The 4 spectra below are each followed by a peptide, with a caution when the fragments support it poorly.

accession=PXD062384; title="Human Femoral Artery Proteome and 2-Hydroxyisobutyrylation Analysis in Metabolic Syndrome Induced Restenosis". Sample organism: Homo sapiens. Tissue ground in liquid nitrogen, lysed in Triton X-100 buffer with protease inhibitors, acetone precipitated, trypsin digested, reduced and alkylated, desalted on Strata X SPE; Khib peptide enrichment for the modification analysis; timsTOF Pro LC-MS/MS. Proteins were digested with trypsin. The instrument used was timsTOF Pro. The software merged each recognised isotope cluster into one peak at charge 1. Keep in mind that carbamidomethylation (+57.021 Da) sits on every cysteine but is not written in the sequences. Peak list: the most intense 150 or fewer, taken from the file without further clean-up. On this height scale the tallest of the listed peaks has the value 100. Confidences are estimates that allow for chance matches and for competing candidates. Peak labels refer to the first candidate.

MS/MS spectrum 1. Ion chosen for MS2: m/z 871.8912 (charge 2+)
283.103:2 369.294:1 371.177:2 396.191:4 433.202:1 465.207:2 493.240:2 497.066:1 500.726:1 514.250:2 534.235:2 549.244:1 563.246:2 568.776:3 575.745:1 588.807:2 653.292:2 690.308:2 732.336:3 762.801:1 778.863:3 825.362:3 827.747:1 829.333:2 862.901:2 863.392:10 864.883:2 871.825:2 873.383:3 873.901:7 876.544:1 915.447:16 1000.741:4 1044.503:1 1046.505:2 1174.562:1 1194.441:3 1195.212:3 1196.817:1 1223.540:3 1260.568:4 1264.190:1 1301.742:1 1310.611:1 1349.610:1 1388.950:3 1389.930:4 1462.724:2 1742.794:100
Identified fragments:
433.20	y3 +EER
690.31	y5 +QE
915.45	y7 +PK
1044.50	y8 +E
1260.57	y10 +SE
283.10	b3 +N(-17.03)GQ
396.19	b4 +I
1310.61	b12
465.21	b5-H2O
862.90	precursor-H2O++
863.39	precursor-NH3++
Proposed sequence: N(-17.03)GQISSEEPKQEEER
Assignment confidence: 25%
Other contenders: NGQ(-17.03)ISSEEPKQEEER [15%]

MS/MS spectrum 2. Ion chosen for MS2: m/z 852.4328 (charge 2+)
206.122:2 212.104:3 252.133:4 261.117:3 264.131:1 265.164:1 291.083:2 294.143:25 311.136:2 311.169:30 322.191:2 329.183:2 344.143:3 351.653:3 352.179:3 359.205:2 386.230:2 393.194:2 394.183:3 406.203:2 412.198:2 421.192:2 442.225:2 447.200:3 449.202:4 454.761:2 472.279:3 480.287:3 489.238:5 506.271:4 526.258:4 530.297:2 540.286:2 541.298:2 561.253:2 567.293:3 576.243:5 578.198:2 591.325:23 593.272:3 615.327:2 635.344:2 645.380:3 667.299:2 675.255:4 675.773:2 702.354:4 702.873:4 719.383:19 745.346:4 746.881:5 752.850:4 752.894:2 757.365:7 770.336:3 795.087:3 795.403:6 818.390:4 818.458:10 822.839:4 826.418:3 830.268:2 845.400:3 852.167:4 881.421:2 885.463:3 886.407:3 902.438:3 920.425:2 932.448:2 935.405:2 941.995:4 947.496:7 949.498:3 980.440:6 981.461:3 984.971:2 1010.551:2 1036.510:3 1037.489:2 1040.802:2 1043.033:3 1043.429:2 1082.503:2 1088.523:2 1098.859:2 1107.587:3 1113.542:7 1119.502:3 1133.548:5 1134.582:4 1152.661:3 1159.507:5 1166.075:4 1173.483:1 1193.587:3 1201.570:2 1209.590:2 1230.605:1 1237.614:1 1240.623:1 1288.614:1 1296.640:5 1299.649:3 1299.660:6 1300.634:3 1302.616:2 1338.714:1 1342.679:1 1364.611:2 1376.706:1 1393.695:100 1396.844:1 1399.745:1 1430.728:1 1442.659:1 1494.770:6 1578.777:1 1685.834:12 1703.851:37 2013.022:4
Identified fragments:
322.19	y2 +FR
591.33	y5 +PAT
719.38	y6 +Q
818.46	y7 +V
947.50	y8 +E
567.29	y9++ +W
1296.64	y10 +Y
1393.70	y11 +P
746.88	y12++ +V
795.40	y13++ +P
212.10	b2 +NP
311.17	b3 +V
757.37	b6 +PYW
886.41	b7 +E
1113.54	b9 +VQ
406.20	y3-NH3
702.35	y6-NH3
294.14	b3-NH3
1193.59	b10-NH3
1703.85	precursor
447.20	PYW internal
576.24	PYWE internal
Proposed sequence: NPVPYWEVQPATFR
Assignment confidence: 99%
Molecular formula: C81H114N20O21
Monoisotopic mass: 1702.8467 Da
Explained intensity: 54%

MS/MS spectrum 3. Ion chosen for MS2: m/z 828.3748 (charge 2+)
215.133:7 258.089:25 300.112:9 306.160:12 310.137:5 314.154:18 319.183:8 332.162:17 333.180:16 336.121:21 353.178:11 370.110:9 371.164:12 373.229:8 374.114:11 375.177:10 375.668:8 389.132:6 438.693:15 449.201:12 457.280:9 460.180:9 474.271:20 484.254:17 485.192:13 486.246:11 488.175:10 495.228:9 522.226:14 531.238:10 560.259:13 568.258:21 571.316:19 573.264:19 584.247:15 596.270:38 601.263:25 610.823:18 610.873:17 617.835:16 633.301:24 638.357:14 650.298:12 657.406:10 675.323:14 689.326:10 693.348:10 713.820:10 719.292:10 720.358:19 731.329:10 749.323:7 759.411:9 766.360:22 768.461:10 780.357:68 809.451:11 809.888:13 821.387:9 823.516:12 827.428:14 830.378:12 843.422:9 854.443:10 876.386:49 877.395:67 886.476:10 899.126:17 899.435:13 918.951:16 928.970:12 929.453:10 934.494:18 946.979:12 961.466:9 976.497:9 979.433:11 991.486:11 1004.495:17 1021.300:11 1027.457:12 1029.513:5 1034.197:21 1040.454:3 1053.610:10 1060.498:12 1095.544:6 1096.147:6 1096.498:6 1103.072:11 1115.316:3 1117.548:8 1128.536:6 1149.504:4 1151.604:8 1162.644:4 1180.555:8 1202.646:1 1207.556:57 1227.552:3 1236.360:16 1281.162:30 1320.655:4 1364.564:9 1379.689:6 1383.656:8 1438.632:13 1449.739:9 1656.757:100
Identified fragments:
336.12	y3 +GME
449.20	y4 +I
596.27	y5 +F
780.36	y7 +PS
258.09	b2 +CP
488.18	b4 +ET
601.26	b5 +L
876.39	b7 +FQ
1207.56	b10 +PSF
573.26	a5
633.30	PSFIGM internal
Proposed sequence: CPETLFQPSFIGME
Assignment confidence: 99%
Molecular formula: C74H110N16O23S2
Monoisotopic mass: 1654.7371 Da
Explained intensity: 22%

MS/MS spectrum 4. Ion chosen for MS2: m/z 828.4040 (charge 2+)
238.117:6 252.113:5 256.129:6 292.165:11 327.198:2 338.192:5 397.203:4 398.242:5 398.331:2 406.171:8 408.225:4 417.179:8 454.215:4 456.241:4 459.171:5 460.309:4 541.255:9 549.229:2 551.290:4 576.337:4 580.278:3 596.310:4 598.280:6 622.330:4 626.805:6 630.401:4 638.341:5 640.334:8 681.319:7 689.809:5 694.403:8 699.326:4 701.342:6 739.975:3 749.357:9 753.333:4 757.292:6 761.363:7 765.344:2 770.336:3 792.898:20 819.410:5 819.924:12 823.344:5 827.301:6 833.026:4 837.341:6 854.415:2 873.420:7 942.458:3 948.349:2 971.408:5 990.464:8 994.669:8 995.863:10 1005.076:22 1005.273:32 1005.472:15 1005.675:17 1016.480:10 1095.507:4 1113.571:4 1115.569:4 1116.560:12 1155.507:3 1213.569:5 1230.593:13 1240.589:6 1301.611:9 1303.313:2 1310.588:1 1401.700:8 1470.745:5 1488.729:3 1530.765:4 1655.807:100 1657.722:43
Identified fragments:
460.31	y4
1016.48	y9
1115.57	y10 +V
1230.59	y11 +N(+0.98)
1301.61	y12 +A
792.90	y15++ +PSV
256.13	b3 +APS
541.26	b6 +VAN(+0.98)
640.33	b7 +V
854.42	y7-H2O
1213.57	y11-NH3
238.12	b3-H2O
408.23	b5-H2O
622.33	b7-H2O
689.81	b14-H2O++
819.41	precursor-H2O++
1655.81	precursor
Proposed sequence: APSVAN(+0.98)VGSHCDLSLK
Assignment confidence: 80%